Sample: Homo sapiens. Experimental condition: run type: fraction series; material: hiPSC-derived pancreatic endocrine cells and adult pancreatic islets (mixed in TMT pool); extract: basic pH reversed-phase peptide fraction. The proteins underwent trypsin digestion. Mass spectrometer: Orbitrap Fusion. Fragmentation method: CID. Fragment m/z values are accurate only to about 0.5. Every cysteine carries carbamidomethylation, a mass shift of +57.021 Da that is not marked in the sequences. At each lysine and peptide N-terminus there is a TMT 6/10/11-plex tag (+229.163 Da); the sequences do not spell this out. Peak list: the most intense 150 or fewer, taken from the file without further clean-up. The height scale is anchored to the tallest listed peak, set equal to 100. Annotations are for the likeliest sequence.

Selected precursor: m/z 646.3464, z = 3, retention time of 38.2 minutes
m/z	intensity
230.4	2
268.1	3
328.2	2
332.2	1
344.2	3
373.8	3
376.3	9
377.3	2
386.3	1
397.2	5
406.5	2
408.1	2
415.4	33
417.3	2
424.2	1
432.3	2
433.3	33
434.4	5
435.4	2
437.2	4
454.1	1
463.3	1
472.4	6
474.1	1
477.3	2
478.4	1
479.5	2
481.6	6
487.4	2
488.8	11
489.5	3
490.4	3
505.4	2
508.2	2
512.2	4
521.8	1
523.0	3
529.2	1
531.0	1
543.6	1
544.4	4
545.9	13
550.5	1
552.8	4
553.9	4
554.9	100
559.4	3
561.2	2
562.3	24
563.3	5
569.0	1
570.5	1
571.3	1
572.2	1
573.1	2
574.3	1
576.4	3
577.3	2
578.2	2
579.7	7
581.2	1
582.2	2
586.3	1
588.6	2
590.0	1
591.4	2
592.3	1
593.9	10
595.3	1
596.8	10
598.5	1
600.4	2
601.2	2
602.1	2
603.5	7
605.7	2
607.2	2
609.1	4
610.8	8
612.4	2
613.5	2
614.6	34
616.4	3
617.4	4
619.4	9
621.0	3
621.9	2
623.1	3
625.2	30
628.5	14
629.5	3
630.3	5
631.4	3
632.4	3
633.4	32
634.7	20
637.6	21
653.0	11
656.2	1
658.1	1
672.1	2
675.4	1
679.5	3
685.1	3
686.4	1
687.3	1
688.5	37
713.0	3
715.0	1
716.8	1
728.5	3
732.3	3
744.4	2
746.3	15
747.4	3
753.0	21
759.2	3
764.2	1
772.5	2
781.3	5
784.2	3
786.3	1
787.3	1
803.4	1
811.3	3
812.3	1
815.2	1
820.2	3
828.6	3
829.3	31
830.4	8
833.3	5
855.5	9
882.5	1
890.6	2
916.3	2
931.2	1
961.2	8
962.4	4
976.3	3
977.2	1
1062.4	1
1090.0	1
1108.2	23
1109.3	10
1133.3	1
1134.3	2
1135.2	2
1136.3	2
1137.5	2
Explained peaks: 376.3 [y1]; 377.3 [y1 M+1]; 415.4 [y6^2+ or y2-18]; 433.3 [y2]; 434.4 [y2 M+1]; 487.4 [b3]; 488.8 [y7^2+]; 545.9 [b8-18^2+]; 552.8 [y8^2+]; 554.9 [b8^2+]; 562.3 [y3]; 563.3 [y3 M+1]; 596.8 [y9^2+]; 633.4 [y4]; 653.0 [b10^2+]; 688.5 [b11^2+]; 732.3 [y5]; 746.3 [b5]; 747.4 [b5 M+1]; 753.0 [b12^2+]; 829.3 [y6]; 830.4 [y6 M+1]; 833.3 [b6]; 961.2 [b7]
Putative IDs:
1. GVTCVSQM[Oxidation]PVAEGK, secure
Mods: oxidation on M8
Chemical formula: C76[13C]8H143N19[15N]2O26S2
Error: +0.5 ppm
Explained intensity: 49%
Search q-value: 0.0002
Protein match: Mediator of RNA polymerase II transcription subunit 20 (MED20, Q9H944)